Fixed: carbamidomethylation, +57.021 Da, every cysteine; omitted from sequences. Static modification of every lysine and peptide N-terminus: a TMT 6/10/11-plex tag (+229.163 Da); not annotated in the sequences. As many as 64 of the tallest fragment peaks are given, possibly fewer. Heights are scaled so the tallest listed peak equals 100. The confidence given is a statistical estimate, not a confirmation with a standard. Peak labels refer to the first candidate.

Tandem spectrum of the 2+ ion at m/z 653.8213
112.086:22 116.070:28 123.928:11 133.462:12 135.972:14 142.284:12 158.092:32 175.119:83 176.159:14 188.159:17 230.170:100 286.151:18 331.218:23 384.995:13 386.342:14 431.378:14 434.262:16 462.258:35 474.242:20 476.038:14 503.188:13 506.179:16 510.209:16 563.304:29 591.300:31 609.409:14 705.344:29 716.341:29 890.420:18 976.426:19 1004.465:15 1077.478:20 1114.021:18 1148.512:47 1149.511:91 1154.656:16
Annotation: 112.09 imm(R-NH3); 158.09 y1-NH3; 175.12 y1; 230.17 intact tag; 286.15 y2-NH3; 331.22 b1; 434.26 a2; 462.26 b2; 474.24 y4; 503.19 int(MENQ); 563.30 a3; 591.30 b3; 705.34 b4; 716.34 y6; 890.42 b6; 976.43 y8; 1004.47 b7
Peptide call: TMENQGNQR - near certain
Mods: only the fixed ones | Monoisotopic mass: 1305.6298 Da | Precursor error: -1.4 ppm | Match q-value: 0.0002 | Source protein: Ran-binding protein 6 (RANBP6, O60518) | Organism: Homo sapiens | Order not shown by the fragments: none

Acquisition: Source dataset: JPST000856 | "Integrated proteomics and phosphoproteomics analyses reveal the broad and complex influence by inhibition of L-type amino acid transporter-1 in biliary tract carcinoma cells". Sampled organism(s): Homo sapiens. The sample: strain: KKU-213; material: biliary tract cancer cells; extract: whole proteome. For digestion, trypsin was used. Instrument | Q Exactive.